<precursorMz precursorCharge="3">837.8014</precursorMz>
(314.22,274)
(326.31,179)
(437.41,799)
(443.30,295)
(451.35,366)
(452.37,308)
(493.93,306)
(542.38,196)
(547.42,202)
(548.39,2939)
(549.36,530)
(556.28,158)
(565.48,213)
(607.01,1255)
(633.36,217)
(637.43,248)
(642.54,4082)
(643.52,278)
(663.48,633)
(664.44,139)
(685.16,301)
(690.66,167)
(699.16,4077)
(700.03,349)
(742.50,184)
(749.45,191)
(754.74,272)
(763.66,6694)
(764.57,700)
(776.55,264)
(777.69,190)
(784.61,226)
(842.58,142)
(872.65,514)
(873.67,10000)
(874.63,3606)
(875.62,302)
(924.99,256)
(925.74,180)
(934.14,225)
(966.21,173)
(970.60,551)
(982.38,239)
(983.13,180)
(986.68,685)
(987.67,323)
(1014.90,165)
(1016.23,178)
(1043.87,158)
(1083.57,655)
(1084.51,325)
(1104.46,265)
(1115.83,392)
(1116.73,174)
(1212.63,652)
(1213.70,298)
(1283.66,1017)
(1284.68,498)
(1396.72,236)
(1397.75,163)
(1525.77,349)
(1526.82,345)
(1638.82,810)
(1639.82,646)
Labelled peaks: 451.35 (y1), 548.39 (y2), 663.48 (y3), 776.55 (y4), 873.67 (y5), 437.41 (y5++), 986.68 (y6), 493.93 (y6++), 1115.83 (y7), 637.43 (b3), 970.60 (b6), 1083.57 (b7), 1212.63 (b8), 607.01 (b8++), 1283.66 (b9), 642.54 (b9++), 1396.72 (b10), 699.16 (b10++), 1525.77 (b11), 763.66 (b11++), 1638.82 (b12), 924.99 (b14++), 633.36 (b9-H2O++), 549.36 (y2 13C), 664.44 (y3 13C), 874.63 (y5 13C), 987.67 (y6 13C), 1084.51 (b7 13C), 1116.73 (y7 13C), 1213.70 (b8 13C), 1284.68 (b9 13C), 1397.75 (b10 13C), 1526.82 (b11 13C), 1639.82 (b12 13C)
Proposed peptides:
- [iTRAQ8plex]-FGQFGEIEAIELPIDPK[iTRAQ8plex] 0.99
Mods: an iTRAQ 8-plex tag on the N-terminus and an iTRAQ 8-plex tag on K17 | Elemental formula: C103[13C]14H183N25[15N]2O33 | Calculated monoisotopic mass: 2510.3882 Da | Precursor error: -2.3 ppm | Backbone bonds with an ion: 12 of 16 | Precursor neutral mass: 2510.382 Da | Specificity: one end was not made by the enzyme

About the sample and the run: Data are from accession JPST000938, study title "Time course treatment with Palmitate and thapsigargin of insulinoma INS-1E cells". The specimen is from Rattus rattus. Sample details: material: INS-1E insulinoma cells; strain: INS-1E. Proteins were proteolysed with trypsin. Recorded with CID fragmentation (instrument: LTQ Orbitrap Velos). Expect fragment mass errors of up to 0.5 m/z.